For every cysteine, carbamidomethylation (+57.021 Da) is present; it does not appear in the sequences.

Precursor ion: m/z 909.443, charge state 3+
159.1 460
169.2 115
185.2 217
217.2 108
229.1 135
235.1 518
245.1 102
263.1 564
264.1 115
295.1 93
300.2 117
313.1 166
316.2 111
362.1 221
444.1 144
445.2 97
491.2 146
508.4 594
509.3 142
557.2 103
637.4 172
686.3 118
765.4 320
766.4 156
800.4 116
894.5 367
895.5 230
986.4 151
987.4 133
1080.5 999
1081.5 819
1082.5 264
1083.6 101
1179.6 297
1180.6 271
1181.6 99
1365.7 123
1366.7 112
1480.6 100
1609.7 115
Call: DFVEAPSQMLENWVWEQEPLLR(+10.01)
Confidence: 99%
Other candidates: n/a
PTMs: a heavy SILAC label on R22
Formula: C118[13C]6H182N26[15N]4O37S
Monoisotopic mass: 2725.3086 Da
Matched intensity: 73%
Cleavages seen: 11 of 21
Protein's organism: Homo sapiens
Precursor neutral mass: 2725.307 Da
Residues whose order the peaks leave open: D1-F2, A5-N12, P19-L21
Fragment annotation: y8 = 1080.5, y8 isotope = 1081.5, y4 = 508.4, b2 = 263.1, a2 = 235.1, imm. W = 159.1, y7 = 894.5, y6 = 765.4, y9 = 1179.6, y9 isotope = 1180.6, y7 isotope = 895.5, b3 = 362.1, y1 = 185.2, y5 = 637.4, y6 isotope = 766.4, b4 = 491.2, y4 isotope = 509.3, y10 = 1365.7, y10 isotope = 1366.7, b2-H2O = 245.1

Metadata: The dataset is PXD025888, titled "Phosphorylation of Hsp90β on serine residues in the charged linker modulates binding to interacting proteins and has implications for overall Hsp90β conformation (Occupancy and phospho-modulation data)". The specimen is from Homo sapiens. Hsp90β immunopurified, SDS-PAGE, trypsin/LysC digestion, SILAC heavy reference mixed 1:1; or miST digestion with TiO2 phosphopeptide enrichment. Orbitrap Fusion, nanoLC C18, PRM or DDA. Data acquired on Orbitrap Fusion. Low-resolution MS/MS; allow 0.5 m/z on fragment masses.